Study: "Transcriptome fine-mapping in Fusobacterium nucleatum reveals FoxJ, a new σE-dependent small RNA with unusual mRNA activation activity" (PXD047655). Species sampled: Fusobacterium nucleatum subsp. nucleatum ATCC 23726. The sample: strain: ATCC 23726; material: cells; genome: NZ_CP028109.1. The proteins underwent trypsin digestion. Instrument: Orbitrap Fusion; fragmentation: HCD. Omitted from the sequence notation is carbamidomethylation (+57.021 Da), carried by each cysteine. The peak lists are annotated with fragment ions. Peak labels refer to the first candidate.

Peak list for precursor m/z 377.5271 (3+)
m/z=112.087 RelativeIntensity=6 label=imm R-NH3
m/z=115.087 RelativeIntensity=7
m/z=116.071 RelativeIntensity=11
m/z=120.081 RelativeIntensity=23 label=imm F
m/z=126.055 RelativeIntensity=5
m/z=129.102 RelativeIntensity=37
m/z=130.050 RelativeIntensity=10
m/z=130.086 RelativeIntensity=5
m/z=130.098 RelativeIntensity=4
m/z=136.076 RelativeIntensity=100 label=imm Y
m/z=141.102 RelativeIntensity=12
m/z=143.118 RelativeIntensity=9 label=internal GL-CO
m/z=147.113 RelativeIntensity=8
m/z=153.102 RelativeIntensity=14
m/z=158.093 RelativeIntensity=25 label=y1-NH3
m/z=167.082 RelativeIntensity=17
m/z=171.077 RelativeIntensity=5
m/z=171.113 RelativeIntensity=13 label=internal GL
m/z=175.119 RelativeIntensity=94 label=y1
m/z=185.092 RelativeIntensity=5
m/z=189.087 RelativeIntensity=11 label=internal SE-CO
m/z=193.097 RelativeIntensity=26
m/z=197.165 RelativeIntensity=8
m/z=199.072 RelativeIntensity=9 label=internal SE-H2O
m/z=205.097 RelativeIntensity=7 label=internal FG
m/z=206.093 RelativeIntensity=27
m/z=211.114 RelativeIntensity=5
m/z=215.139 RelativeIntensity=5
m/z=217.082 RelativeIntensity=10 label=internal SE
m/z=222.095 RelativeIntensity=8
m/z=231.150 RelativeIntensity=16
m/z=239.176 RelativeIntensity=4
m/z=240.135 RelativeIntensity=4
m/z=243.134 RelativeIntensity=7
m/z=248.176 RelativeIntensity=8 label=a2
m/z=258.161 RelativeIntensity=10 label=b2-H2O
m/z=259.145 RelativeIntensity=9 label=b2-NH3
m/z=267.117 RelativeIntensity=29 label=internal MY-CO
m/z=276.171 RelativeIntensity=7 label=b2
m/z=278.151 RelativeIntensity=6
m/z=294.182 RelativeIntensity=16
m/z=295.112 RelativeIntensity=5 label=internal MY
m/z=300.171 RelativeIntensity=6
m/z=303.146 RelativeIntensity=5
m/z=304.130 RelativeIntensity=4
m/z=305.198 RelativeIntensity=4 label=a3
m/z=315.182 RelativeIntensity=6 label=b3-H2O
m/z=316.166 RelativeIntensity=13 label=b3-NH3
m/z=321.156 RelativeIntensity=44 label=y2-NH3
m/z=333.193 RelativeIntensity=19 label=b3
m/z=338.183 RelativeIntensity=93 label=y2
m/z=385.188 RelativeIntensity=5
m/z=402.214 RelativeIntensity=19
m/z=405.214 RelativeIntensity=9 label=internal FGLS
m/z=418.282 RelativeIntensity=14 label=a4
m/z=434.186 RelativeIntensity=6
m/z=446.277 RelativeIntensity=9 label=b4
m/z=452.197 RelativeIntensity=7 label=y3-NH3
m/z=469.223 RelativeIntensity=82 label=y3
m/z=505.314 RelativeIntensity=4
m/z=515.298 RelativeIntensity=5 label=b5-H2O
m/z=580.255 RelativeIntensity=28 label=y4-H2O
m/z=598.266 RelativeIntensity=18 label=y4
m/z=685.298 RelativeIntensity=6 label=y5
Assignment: KFGLSEMYR (prob. 99%)
PTMs: none
Chemical formula: C51H79N13O14S
Mass error: +0.4 ppm
Share of listed intensity explained: 70%
Bond coverage: 7 of 8
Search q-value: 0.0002
Stretches of unproven order: K1-F2